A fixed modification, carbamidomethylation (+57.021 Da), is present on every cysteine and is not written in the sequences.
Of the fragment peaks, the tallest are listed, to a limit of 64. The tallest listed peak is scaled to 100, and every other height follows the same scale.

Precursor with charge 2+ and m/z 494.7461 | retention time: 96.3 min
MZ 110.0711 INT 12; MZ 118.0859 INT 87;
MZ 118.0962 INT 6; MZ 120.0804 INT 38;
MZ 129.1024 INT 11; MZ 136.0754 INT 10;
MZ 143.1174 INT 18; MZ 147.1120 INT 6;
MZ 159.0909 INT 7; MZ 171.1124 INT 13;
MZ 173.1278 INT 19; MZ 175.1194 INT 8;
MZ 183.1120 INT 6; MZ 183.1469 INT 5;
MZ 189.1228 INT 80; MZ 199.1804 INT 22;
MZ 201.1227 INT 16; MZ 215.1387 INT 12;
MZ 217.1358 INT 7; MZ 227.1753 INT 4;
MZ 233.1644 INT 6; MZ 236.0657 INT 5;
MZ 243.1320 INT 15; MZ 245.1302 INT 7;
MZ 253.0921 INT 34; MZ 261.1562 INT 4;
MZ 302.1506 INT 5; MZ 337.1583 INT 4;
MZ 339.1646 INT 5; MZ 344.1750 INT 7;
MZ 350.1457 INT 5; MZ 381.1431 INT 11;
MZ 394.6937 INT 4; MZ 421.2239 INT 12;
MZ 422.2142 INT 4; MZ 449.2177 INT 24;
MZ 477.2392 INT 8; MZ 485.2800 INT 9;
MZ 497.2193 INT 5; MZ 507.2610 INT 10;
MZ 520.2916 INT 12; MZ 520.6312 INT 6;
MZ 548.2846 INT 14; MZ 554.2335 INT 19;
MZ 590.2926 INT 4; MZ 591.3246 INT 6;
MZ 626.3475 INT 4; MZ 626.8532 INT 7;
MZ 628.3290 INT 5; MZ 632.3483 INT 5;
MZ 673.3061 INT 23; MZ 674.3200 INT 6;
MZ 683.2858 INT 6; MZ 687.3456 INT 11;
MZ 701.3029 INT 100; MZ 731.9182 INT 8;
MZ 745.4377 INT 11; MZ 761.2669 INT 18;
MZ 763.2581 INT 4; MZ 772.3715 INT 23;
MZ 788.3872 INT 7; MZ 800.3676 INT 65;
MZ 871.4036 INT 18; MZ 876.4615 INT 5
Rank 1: DHPFGFVAV
Posterior probability: 99%
Calculated mass: 987.4814 Da | Error: -3.8 ppm | Explained intensity: 59% | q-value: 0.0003 | Neutral mass: 987.478 Da | Specificity: one end was not made by the enzyme
Annotation:
MZ 110.0711 INT 12 = immonium H; MZ 118.0859 INT 87 = y1;
MZ 118.0962 INT 6 = unknown; MZ 120.0804 INT 38 = immonium F;
MZ 129.1024 INT 11 = unknown; MZ 136.0754 INT 10 = unknown;
MZ 143.1174 INT 18 = unknown; MZ 147.1120 INT 6 = unknown;
MZ 159.0909 INT 7 = unknown; MZ 171.1124 INT 13 = y2-H2O;
MZ 173.1278 INT 19 = unknown; MZ 175.1194 INT 8 = unknown;
MZ 183.1120 INT 6 = unknown; MZ 183.1469 INT 5 = unknown;
MZ 189.1228 INT 80 = y2; MZ 199.1804 INT 22 = unknown;
MZ 201.1227 INT 16 = unknown; MZ 215.1387 INT 12 = unknown;
MZ 217.1358 INT 7 = unknown; MZ 227.1753 INT 4 = unknown;
MZ 233.1644 INT 6 = unknown; MZ 236.0657 INT 5 = unknown;
MZ 243.1320 INT 15 = unknown; MZ 245.1302 INT 7 = unknown;
MZ 253.0921 INT 34 = b2; MZ 261.1562 INT 4 = unknown;
MZ 302.1506 INT 5 = internal PFG; MZ 337.1583 INT 4 = unknown;
MZ 339.1646 INT 5 = unknown; MZ 344.1750 INT 7 = unknown;
MZ 350.1457 INT 5 = b3; MZ 381.1431 INT 11 = unknown;
MZ 394.6937 INT 4 = unknown; MZ 421.2239 INT 12 = unknown;
MZ 422.2142 INT 4 = unknown; MZ 449.2177 INT 24 = internal PFGF;
MZ 477.2392 INT 8 = unknown; MZ 485.2800 INT 9 = unknown;
MZ 497.2193 INT 5 = unknown; MZ 507.2610 INT 10 = unknown;
MZ 520.2916 INT 12 = unknown; MZ 520.6312 INT 6 = unknown;
MZ 548.2846 INT 14 = internal PFGFV; MZ 554.2335 INT 19 = b5;
MZ 590.2926 INT 4 = unknown; MZ 591.3246 INT 6 = unknown;
MZ 626.3475 INT 4 = unknown; MZ 626.8532 INT 7 = unknown;
MZ 628.3290 INT 5 = unknown; MZ 632.3483 INT 5 = unknown;
MZ 673.3061 INT 23 = a6; MZ 674.3200 INT 6 = unknown;
MZ 683.2858 INT 6 = b6-H2O; MZ 687.3456 INT 11 = unknown;
MZ 701.3029 INT 100 = b6; MZ 731.9182 INT 8 = unknown;
MZ 745.4377 INT 11 = unknown; MZ 761.2669 INT 18 = unknown;
MZ 763.2581 INT 4 = unknown; MZ 772.3715 INT 23 = a7;
MZ 788.3872 INT 7 = unknown; MZ 800.3676 INT 65 = b7;
MZ 871.4036 INT 18 = b8; MZ 876.4615 INT 5 = unknown

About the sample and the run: The biological source of the sample is Cricetulus griseus. Sample details: strain: CHO-K1 (monoclonal antibody producing); material: cells; medium: SFM-II; treatment: temperature shift to 31 °C. The peptides result from digestion with trypsin. Fragmentation by HCD; spectra measured on Orbitrap Eclipse.